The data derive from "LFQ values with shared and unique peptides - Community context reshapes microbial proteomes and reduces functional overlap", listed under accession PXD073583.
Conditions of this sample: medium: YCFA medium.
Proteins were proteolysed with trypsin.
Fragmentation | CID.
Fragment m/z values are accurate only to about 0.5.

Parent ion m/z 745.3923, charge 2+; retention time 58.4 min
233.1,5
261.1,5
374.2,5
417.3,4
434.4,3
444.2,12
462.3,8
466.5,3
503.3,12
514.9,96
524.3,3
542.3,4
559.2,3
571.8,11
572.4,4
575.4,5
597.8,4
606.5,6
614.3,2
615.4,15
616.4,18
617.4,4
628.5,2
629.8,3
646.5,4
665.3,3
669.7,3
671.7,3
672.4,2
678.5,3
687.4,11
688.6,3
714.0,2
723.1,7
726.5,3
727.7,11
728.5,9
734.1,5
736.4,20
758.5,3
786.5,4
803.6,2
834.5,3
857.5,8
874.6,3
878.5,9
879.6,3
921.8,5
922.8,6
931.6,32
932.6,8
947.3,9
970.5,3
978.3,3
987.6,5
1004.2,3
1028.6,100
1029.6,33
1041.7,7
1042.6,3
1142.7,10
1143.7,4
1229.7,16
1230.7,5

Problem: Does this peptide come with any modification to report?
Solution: No, none to report.

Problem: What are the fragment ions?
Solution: 374.2 y3+ +QAR | 503.3 y4+ +E | 616.4 y5+ +L | 687.4 y6+ +A | 834.5 y7+ +F | 931.6 y8+ +P | 466.5 y8++ | 1028.6 y9+ +P | 514.9 y9++ | 1142.7 y10+ +N | 571.8 y10++ | 1229.7 y11+ +S | 615.4 y11++ | 261.1 b2+ +FL | 462.3 b4+ +SN | 559.2 b5+ +P | 803.6 b7+ +PF | 874.6 b8+ +A | 987.6 b9+ +L | 444.2 b4-H2O+ | 542.3 b5-NH3+ | 786.5 b7-NH3+ | 857.5 b8-NH3+ | 970.5 b9-NH3+ | 233.1 a2+ | 434.4 a4+ | 736.4 precursor-H2O++ | 617.4 y5+ isotope | 688.6 y6+ isotope | 932.6 y8+ isotope | 1029.6 y9+ isotope | 1143.7 y10+ isotope | 1230.7 y11+ isotope

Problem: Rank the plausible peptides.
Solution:
#1 FLSNPPFALEQAR (near certain, 99%)

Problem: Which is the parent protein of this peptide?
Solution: Phosphate:Na+ symporter (SAMN02745229_03229, A0A1M6BVN1, Butyrivibrio fibrisolvens), residues 349 to 361.

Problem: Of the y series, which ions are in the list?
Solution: y3, y4, y5, y6, y7, y8, y9, y10 and y11.